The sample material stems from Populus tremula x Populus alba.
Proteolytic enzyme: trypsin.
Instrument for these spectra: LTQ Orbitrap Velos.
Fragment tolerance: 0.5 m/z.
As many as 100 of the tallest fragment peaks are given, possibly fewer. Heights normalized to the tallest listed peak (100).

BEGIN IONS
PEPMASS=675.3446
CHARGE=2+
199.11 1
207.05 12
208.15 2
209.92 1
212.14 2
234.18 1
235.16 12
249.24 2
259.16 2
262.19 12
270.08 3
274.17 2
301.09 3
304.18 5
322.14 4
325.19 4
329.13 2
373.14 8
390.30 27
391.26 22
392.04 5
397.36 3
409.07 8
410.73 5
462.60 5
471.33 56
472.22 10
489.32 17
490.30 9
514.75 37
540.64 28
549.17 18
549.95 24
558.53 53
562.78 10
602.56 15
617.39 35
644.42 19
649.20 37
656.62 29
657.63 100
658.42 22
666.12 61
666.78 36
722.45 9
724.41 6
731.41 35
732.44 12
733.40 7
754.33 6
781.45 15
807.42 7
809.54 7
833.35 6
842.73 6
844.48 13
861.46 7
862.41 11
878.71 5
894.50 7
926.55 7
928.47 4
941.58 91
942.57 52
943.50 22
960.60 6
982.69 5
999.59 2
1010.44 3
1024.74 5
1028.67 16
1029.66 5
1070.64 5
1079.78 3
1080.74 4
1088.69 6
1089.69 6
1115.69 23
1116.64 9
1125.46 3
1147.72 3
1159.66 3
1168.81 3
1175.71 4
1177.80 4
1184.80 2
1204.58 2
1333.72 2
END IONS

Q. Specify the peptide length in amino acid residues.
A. Its length is 12 residues.

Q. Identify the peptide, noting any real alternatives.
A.
  SFSSPLNQVQSR: 99%

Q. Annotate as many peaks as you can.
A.
- a_2, 207.05
- b_2, 235.16
- y_2, 262.19
- b_3-H2O, 304.18
- b_3, 322.14
- y_3-NH3, 373.14
- y_3, 390.30
- y_8++ or y_4-H2O, 471.33
- y_4, 489.32
- y_9++, 514.75
- y_10++, 558.53
- y_5, 617.39
- precursor-H2O++, 666.12
- y_6, 731.41
- y_6 M+1, 732.44
- b_7, 733.40
- y_7, 844.48
- b_8, 861.46
- y_8, 941.58
- y_8 M+1, 942.57
- b_9, 960.60
- y_9, 1028.67
- y_9 M+1, 1029.66
- b_10-H2O, 1070.64
- b_10, 1088.69
- y_10, 1115.69
- y_10 M+1, 1116.64
- a_11, 1147.72
- b_11, 1175.71

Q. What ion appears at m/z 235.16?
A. It is b_2 at m/z 235.16: the first 2 residues (SF), charge 1+.